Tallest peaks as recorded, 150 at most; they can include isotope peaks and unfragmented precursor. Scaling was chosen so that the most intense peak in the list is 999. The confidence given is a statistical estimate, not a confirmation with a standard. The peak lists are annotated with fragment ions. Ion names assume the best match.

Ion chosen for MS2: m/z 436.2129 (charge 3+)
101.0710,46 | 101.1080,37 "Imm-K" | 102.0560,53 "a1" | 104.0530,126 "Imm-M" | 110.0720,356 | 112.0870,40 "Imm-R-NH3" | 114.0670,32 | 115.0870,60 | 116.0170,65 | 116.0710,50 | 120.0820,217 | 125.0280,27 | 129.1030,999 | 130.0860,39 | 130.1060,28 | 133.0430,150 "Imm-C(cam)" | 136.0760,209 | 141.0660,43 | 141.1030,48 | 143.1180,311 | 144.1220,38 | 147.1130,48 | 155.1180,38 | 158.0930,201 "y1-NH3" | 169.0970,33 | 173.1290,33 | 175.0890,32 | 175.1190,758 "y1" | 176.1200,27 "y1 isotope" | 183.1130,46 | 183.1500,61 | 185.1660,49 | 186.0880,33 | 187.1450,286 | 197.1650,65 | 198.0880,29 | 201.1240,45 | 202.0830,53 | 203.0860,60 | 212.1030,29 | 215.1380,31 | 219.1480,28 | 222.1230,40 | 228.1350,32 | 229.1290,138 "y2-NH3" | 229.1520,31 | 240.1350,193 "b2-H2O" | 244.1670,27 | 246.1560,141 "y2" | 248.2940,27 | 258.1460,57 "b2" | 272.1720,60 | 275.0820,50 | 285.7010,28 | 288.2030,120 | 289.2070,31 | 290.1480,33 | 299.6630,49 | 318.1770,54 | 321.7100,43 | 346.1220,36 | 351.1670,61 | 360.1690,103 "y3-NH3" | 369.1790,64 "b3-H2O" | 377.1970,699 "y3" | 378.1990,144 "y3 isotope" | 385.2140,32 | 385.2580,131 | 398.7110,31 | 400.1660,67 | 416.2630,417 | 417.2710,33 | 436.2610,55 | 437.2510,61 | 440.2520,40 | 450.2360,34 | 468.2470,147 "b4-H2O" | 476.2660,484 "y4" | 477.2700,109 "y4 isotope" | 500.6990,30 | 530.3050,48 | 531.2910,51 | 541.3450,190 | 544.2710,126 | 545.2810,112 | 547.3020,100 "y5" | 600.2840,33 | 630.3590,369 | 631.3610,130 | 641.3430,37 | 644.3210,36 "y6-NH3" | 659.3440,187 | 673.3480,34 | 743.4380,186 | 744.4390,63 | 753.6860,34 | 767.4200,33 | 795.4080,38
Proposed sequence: EKEVC(cam)NAVMAR - 99%
Monoisotopic mass: 1305.6169 Da; Precursor error: -0.1 ppm; Intensity explained: 36%; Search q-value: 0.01; Protein's organism: Neurospora crassa; Measured neutral mass: 1305.617 Da

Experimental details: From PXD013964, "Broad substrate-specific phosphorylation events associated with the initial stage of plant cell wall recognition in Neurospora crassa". Sample from Neurospora crassa. The sample: strain: FGSC 2489; genotype: wild type; medium: Vogel's salts, pre-grown on 2% sucrose; treatment: cellobiose; dose: 0.5%; time: 2 minute. Cleaved with trypsin. Note that the instrument was Q Exactive.